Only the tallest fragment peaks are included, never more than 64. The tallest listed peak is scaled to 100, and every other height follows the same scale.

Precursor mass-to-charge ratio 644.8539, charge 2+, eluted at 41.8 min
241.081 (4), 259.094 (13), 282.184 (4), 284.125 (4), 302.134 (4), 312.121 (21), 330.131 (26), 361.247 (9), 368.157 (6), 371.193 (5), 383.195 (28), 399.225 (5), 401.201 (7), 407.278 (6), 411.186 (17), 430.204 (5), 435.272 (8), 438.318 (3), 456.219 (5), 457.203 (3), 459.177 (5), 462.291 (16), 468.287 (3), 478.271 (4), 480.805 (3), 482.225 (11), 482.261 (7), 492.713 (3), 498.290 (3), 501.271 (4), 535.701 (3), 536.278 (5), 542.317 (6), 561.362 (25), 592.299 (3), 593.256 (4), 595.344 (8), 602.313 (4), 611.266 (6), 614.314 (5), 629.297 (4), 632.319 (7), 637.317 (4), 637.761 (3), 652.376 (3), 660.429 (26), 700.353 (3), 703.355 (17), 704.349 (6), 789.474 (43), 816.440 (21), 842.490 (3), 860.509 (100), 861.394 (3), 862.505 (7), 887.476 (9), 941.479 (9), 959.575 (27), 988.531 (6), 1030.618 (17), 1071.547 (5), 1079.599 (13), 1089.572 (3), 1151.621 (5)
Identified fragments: 860.509 = y8, 789.474 = y7, 959.575 = y9, 660.429 = y6, 330.131 = b3, 561.362 = y5, 312.121 = b3-H2O, 411.186 = b4-H2O, 1030.618 = y10, 462.291 = y4, 259.094 = b2, 482.225 = b5-H2O, 361.247 = y3, 611.266 = b6-H2O, 399.225 = int VAEV, 371.193 = int EAVA, 241.081 = b2-H2O, 302.134 = a3, 842.490 = y8-H2O
Peptide: EEAVAEVVTITK - 99%
Formula: C56H97N13O21
Theoretical neutral mass: 1287.6922 Da
Precursor mass error: +0.8 ppm
Bonds covered: 8 of 11
Protein match: Neurofilament medium polypeptide (NEFM, P07197)
Position in protein: 740-751
Observed mass: 1287.693 Da
Order not fixed by the main ion series: I10-K12

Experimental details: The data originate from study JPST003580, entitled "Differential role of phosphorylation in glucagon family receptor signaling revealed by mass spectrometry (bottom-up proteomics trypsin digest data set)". The sample originates from Homo sapiens. Digested with trypsin.